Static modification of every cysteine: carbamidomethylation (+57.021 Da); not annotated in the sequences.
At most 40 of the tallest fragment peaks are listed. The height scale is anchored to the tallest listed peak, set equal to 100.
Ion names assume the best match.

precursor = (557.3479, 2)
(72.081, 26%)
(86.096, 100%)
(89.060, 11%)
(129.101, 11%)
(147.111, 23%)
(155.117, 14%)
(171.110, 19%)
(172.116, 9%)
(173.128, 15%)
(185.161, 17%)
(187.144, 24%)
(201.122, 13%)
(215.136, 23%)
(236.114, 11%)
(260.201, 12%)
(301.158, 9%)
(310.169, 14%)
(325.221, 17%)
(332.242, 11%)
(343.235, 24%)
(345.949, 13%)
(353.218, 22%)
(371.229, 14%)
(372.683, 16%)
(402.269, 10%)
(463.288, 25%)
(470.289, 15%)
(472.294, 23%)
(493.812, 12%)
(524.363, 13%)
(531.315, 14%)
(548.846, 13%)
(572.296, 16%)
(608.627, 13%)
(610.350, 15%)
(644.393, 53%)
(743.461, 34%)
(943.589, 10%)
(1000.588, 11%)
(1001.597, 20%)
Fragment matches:
  147.111 y1 +K
  260.201 y2 +L
  402.269 y4 +AA
  531.315 y5 +E
  644.393 y6 +I
  743.461 y7 +V
  943.589 y9 +SI
  472.294 y9 2+
  1000.588 y10 +G
  171.110 b2 +LG
  371.229 b4 +SI
  470.289 b5 +V
  129.101 y1-H2O
  463.288 y9-H2O 2+
  353.218 b4-H2O
  173.128 internal SI-CO
  201.122 internal SI
  72.081 V immonium
  86.096 L/I immonium
Proposed sequence: LGSIVIEAALK
Estimated confidence: 0.99
Modifications: none
Mass error: +0.7 ppm
Explained intensity: 59%
Cleavages seen: 8 of 10
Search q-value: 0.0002
Precursor neutral mass: 1112.681 Da

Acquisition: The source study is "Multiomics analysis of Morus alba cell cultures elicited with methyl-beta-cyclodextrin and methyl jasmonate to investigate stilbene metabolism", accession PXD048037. Taxon: Morus alba. Conditions of this sample: material: suspension culture cells; extract: total protein, phenol extraction, tryptic digest. The proteins were cleaved with trypsin. Instrument = 6550 iFunnel Q-TOF LC/MS; fragmentation = CID.